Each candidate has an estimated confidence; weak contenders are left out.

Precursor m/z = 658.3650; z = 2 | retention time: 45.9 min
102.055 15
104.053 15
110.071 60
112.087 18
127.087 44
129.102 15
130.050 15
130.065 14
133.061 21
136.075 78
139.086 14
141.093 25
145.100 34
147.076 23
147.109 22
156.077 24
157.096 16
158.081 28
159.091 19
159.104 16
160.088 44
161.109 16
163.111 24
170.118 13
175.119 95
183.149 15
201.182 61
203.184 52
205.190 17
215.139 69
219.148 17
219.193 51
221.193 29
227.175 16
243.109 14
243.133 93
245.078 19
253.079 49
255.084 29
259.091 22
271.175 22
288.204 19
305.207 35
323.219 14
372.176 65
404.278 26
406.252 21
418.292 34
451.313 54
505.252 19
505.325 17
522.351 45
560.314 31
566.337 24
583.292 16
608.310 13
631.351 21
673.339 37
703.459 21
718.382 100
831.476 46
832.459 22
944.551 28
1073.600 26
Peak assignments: 175.119 -> y1 | 560.314 -> y5 | 631.351 -> y6 | 718.382 -> y7 | 944.551 -> y9 | 1073.600 -> y10 | 243.133 -> b2 | 372.176 -> b3 | 215.139 -> a2 | 102.055 -> imm. E | 112.087 -> imm. R-NH3
Candidate peptides:
- IEELLSALNASR | 0.99
PTMs: none
Theoretical neutral mass: 1314.7143 Da
Precursor error: +0.8 ppm
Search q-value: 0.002
Precursor neutral mass: 1314.715 Da
Order not fixed by the main ion series: I1-E2, L8-S11

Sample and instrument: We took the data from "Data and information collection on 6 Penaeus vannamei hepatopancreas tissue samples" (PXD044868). Derived from Penaeus vannamei. enzyme=trypsin. Recorded on Q Exactive HF.